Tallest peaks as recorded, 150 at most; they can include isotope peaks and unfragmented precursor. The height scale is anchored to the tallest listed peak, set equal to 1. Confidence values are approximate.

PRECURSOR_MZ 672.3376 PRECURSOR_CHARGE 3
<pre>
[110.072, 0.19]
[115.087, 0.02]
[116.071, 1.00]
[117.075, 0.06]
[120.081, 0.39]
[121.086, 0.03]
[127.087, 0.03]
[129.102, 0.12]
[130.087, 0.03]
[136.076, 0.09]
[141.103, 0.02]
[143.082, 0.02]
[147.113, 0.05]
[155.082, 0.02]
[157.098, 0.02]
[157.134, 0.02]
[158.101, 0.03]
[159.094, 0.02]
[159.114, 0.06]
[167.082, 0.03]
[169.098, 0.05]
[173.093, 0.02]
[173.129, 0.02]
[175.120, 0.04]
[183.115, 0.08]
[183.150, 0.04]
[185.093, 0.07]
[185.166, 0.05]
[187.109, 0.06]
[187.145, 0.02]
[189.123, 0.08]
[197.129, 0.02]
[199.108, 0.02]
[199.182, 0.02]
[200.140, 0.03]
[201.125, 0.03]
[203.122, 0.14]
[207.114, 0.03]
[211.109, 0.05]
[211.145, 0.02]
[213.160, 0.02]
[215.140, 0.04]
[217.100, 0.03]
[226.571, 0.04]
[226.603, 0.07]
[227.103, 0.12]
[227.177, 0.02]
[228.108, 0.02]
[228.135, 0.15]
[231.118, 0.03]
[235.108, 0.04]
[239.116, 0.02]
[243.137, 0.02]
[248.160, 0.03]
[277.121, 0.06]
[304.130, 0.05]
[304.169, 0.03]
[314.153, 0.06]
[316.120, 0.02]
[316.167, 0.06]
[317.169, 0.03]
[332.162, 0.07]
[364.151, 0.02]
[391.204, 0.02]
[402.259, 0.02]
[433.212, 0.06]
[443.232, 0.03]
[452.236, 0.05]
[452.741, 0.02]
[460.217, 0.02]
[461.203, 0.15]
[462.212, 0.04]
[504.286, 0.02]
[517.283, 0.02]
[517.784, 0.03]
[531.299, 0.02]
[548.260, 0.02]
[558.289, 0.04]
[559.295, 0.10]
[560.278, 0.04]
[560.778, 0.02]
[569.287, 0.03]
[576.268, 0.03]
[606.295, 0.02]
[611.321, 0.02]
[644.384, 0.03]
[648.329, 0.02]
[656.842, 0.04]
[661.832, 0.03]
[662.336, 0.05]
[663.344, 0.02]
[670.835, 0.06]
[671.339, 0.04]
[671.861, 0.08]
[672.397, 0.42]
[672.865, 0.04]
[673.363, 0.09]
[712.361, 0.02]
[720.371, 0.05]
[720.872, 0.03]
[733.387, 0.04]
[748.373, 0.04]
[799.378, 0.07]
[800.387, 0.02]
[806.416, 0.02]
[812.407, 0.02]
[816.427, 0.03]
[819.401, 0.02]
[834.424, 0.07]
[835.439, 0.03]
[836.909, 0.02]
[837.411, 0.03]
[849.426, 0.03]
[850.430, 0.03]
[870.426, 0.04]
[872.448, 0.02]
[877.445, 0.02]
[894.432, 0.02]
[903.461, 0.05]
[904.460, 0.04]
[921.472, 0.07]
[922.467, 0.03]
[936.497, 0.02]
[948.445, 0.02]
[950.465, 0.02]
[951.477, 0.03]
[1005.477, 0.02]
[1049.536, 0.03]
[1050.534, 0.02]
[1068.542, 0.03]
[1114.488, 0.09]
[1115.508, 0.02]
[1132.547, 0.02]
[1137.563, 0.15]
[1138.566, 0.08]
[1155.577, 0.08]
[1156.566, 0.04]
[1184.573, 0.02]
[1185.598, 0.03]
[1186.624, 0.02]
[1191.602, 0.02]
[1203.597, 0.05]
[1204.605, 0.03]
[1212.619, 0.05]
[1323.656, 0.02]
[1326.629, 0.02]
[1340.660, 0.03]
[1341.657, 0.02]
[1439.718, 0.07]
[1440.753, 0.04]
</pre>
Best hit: LNYSLTHTTATHVPSFEP (confidence 90%)
Modifications: none; Formula: C91H135N23O29; Mass error: +5.6 ppm; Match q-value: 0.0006; Source protein: Phytyl ester synthase 1, chloroplastic (PES1, Q9ZVN2)
Matched peaks: 110.072 imm H, 116.071 y1, 117.075 y1 M+1, 120.081 imm F, 121.086 imm F M+1, 136.076 imm Y, 155.082 internal TA-H2O, 157.098 internal PS-CO, 167.082 internal PS-H2O, 173.093 internal TA, 173.129 internal SL-CO, 183.115 internal SL-H2O, 185.093 internal PS, 187.145 internal LT-CO, 197.129 internal VP, 200.140 a2, 201.125 internal SL, 207.114 internal SF-CO, 211.109 b2-NH3, 215.140 internal LT, 217.100 internal SF-H2O, 227.103 y2-H2O, 228.108 y2-H2O M+1, 228.135 b2, 235.108 internal SF, 239.116 internal TH, 277.121 internal FE, 314.153 internal PSF-H2O, 332.162 internal PSF, 364.151 internal SFE, 391.204 b3, 460.217 b4-H2O, 461.203 b4-NH3, 576.268 y5, 661.832 b12-H2O 2+, 720.371 b13 2+, 720.872 b13 2+ M+1, 812.407 y7, 877.445 b16-NH3 2+, 894.432 y16 2+, 950.465 b17 2+, 1185.598 b11-H2O, 1203.597 b11, 1204.605 b11 M+1, 1323.656 y12, 1340.660 b12, 1341.657 b12 M+1, 1439.718 b13
Probable second peptide in the scan: KFVESAATSFSVA [z=2] - 189.123 y2, 504.286 b4, 733.387 b7, 921.472 b9, 1068.542 b10, 1155.577 b11

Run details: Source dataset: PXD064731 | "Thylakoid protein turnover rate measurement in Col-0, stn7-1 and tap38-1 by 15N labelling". Origin (species): Arabidopsis thaliana. The sample: strain: Col-0; genotype: wild type; treatment: 15N metabolic labelling. Enzyme: trypsin. Fragmentation: HCD; instrument: Orbitrap Exploris 240.